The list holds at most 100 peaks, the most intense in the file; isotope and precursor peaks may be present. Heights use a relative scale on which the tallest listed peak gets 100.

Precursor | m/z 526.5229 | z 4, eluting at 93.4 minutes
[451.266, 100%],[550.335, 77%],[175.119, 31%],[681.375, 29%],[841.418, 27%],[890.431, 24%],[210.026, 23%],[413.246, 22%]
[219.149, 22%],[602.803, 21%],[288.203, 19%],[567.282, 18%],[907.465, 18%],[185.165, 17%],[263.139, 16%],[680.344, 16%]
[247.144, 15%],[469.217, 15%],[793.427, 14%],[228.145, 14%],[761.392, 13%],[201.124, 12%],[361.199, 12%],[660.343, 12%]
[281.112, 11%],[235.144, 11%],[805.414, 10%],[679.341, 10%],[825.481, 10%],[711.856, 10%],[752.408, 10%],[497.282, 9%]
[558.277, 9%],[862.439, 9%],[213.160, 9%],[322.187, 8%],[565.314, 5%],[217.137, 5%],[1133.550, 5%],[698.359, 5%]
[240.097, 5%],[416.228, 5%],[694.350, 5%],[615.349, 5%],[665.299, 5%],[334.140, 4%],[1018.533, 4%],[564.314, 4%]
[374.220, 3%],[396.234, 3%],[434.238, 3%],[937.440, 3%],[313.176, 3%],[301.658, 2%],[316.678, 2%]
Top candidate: ARPATYTEKDAFAMVYLR (99%)
Modifications: none; Formula: C95H147N25O27S; Intensity explained: 58%; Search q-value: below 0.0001; Organism: Caenorhabditis elegans; Observed mass: 2102.062 Da
Fragment matches: y(1) 175.119 | b(2) 228.145 | internal VY-CO 235.144 | internal VY 263.139 | y(2) 288.203 | internal DAF 334.140 | b(4) 396.234 | y(3)-NH3 434.238 | y(3) 451.266 | b(5) 497.282 | y(4) 550.335 | b(10)-H2O 2+ 558.277 | b(10) 2+ 567.282 | b(11) 2+ 602.803 | b(6) 660.343 | y(5) 681.375 | b(13) 2+ 711.856 | y(6) 752.408 | b(7) 761.392 | a(8) 862.439 | b(8) 890.431 | b(9) 1018.533 | b(10) 1133.550

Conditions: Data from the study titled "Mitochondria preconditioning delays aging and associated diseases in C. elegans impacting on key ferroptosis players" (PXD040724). The sample material stems from Caenorhabditis elegans. Recorded for this sample: material: whole worms; extract: tryptic digest of worm lysate. Digestion enzyme: trypsin. These spectra were measured on Q Exactive.